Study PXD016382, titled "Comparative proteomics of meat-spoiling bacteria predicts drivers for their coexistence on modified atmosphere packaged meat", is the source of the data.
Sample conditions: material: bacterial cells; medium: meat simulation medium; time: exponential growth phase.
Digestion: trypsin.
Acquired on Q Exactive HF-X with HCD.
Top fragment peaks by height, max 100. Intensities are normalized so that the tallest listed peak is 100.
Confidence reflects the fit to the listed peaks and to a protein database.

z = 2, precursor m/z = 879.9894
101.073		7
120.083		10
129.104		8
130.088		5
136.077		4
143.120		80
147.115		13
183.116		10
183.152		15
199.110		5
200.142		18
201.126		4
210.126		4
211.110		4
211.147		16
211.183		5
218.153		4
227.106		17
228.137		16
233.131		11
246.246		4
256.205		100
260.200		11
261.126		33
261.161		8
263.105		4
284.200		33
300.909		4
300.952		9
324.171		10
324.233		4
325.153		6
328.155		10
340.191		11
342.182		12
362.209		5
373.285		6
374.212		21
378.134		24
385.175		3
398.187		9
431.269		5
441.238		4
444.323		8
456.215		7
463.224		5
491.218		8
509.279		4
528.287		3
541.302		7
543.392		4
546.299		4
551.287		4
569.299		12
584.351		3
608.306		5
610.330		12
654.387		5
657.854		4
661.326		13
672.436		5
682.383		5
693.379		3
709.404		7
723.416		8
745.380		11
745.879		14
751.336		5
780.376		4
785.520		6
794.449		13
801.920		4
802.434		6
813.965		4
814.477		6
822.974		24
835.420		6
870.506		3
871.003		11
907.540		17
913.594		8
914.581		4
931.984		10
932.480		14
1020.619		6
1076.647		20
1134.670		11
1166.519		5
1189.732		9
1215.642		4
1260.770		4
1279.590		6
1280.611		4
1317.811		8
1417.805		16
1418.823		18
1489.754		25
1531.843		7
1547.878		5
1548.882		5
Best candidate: QVNPWNILAITFTNK (99%)
Calculated monoisotopic mass: 1757.9465 Da
Precursor mass error: +10.1 ppm
Explained peaks:
m/z 200.142: a2
m/z 907.540: y8
m/z 1417.805: y12
m/z 228.137: b2
m/z 794.449: y7
m/z 147.115: y1
m/z 610.330: y5
m/z 342.182: b3
m/z 1134.670: y10
m/z 324.171: b3-H2O
m/z 120.083: immonium F
m/z 398.187: int(NPW)
m/z 723.416: y6
m/z 129.104: y1-H2O
m/z 261.161: y2
m/z 709.404: y12(2+)
m/z 1531.843: y13
m/z 101.073: a1
m/z 835.420: b7-NH3
m/z 325.153: b3-NH3
m/z 1020.619: y9
m/z 362.209: y3
m/z 130.088: y1-NH3
m/z 211.110: b2-NH3
m/z 210.126: b2-H2O
m/z 509.279: y4
Probably co-isolated: LPETGALYQLEVALLK, charge 2, m/z 879.52; its peaks: b2 211.147, y2 260.200, b3 340.191, y3 373.285, b4 441.238, y4 444.323, y5 543.392, b6 569.299, y6 672.436, b7 682.383, y7 785.520, y9 1076.647, y10 1189.732, b11 1215.642, y11 1260.770